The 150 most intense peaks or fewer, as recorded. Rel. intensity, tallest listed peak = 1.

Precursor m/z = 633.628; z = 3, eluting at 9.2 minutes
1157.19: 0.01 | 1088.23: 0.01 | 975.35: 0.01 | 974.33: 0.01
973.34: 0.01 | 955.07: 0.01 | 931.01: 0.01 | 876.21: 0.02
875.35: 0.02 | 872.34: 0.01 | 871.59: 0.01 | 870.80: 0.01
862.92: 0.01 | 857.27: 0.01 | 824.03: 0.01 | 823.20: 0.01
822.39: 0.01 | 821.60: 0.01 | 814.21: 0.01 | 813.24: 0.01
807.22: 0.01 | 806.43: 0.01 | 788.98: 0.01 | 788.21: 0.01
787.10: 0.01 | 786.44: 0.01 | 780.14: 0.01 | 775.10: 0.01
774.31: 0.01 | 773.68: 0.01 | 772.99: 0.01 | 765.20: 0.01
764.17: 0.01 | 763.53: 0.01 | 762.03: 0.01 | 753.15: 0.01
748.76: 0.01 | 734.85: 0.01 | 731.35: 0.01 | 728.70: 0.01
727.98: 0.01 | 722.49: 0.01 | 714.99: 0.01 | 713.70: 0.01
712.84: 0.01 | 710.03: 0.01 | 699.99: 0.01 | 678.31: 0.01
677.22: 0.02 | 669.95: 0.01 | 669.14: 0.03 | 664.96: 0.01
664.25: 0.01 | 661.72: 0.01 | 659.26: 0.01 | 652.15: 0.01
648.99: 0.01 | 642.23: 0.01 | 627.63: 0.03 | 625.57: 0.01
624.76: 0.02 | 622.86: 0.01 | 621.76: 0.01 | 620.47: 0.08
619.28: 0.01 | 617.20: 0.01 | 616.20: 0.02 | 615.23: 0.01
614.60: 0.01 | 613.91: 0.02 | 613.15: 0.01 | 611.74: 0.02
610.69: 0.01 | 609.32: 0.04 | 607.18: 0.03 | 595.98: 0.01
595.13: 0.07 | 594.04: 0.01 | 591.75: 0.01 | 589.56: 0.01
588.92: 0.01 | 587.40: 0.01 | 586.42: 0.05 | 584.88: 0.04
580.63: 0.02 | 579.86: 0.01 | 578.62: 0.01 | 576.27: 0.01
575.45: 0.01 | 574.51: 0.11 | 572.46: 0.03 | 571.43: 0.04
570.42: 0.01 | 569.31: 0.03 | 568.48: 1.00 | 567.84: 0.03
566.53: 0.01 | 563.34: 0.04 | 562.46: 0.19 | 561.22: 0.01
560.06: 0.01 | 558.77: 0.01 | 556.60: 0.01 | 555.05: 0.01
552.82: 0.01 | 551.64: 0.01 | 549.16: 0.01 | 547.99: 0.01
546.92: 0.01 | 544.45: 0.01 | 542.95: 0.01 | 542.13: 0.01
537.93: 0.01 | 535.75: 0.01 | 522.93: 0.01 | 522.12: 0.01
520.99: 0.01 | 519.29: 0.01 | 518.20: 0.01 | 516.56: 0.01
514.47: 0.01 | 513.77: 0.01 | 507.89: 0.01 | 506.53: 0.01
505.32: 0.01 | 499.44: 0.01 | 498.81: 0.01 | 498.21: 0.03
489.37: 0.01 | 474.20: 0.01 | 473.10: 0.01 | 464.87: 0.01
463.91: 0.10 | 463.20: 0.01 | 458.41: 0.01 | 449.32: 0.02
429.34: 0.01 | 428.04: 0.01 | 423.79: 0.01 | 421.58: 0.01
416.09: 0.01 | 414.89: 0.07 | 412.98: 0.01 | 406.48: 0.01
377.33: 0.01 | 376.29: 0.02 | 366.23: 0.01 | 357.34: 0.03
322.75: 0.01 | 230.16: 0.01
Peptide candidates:
1. (tmt)-GK(tmt)S(ph)DS(ph)EDGEK(tmt) 0.99
Mods: a TMT 6/10/11-plex tag on the N-terminus, a TMT 6/10/11-plex tag on K2, phosphorylation on S3, phosphorylation on S5 and a TMT 6/10/11-plex tag on K10
Monoisotopic mass: 1897.8680 Da
Bond coverage: 4 of 9
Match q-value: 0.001
Precursor neutral mass: 1897.862 Da
Order taken from the database: G1-D4, S5-E6, G8-E9
Interpreted peaks: y1 = 376.29 | y3 = 562.46 | y4 = 677.22 | b4^2 = 463.91 | b7^2 = 669.14 | y6-98 = 875.35 | b3-98^2 = 357.34 | b4-98^2 = 414.89 | b5-98^2 = 498.21 | b7-98^2 = 620.47 | y1 isotope = 377.33 | y3 isotope = 563.34 | y4 isotope = 678.31

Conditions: Species sampled: Homo sapiens. Conditions of this sample: strain: HEK293T; material: cells; extract: phosphopeptide enrichment (Fe-NTA); fraction: 3. Enzyme: trypsin. The mass spectrometer used was Orbitrap Fusion Lumos, with CID as the fragmentation method. Low-resolution MS/MS; allow 0.5 m/z on fragment masses.